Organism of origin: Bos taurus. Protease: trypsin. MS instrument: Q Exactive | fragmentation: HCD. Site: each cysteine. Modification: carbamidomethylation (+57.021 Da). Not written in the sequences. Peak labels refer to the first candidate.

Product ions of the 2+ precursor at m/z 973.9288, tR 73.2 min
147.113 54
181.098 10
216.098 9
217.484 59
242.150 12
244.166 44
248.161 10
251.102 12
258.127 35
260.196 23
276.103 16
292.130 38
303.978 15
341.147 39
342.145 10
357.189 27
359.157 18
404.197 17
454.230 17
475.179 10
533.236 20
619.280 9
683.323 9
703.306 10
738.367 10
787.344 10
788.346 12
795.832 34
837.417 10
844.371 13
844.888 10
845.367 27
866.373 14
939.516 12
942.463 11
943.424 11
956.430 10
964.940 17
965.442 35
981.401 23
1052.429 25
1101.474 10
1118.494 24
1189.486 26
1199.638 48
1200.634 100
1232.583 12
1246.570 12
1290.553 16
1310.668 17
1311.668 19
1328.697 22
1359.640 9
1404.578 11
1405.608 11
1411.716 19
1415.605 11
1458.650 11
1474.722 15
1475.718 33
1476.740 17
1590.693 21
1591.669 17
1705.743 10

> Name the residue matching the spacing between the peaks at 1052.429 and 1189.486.
Peak-to-peak difference 137.057; matches histidine (H), residue mass 137.059.

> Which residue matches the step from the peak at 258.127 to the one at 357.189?
Difference 99.062, in line with valine (V) (residue mass 99.068).

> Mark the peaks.
y(1) (147.11) | y(2) (244.17) | prec-H2O 2+ 13C (965.44) | b(2) (258.13) | y(13) 2+ (795.83) | y(14) 2+ (845.37) | b(3) (357.19) | y(10) (1189.49) | y(9) (1052.43) | y(8) (981.40) | y(13) (1590.69) | y(4) (533.24) | prec-H2O 2+ (964.94) | y(3) (404.20) | y(11) (1290.55) | y(7) (866.37) | y(12) (1404.58)

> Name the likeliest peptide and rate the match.
AWVWNTHADFADECPK [firm, 99%]
Apparently also in the isolation window: DAATIM(+15.99)QPYFTSSGLVTK (2+, m/z 973.48): y(2) (248.16) | b(4) (359.16) | b(6) (619.28) | y(9) (939.52) | y(11) (1199.64) | y(13) (1474.72)